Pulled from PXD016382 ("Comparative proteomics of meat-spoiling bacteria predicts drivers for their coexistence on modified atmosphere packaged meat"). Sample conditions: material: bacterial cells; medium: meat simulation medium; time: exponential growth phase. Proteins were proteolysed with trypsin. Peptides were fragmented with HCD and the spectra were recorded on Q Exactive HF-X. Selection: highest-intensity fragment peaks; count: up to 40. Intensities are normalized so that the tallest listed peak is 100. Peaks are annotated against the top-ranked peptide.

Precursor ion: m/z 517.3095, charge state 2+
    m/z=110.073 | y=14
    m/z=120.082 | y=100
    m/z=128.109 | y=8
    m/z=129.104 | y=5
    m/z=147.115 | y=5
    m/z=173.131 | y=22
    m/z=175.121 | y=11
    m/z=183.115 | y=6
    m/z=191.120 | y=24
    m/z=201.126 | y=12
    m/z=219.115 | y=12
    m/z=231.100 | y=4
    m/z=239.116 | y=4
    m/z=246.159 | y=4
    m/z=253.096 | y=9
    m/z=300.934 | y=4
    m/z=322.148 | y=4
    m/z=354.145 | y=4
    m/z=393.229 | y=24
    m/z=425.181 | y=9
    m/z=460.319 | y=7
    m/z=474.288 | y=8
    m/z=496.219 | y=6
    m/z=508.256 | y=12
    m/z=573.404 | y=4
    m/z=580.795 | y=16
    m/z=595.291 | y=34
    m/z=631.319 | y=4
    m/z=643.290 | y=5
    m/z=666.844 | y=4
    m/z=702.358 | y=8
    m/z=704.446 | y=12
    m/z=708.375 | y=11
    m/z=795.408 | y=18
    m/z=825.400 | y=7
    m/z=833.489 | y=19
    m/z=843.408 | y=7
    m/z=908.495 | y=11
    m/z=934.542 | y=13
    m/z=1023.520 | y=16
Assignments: 147.115 is y1 +K, 460.319 is y4 +TLV, 573.404 is y5 +L, 704.446 is y6 +M, 833.489 is y7 +E, 934.542 is y8 +T, 201.126 is b2 +VT, 129.104 is y1-H2O, 183.115 is b2-H2O, 173.131 is a2
Assignment: VTEMLTLVK
Confidence: near certain, 99%
Mods: none
Precursor mass error: +15.0 ppm
Backbone bonds with an ion: 6 of 8
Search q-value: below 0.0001
Order not shown by the fragments: T6-V8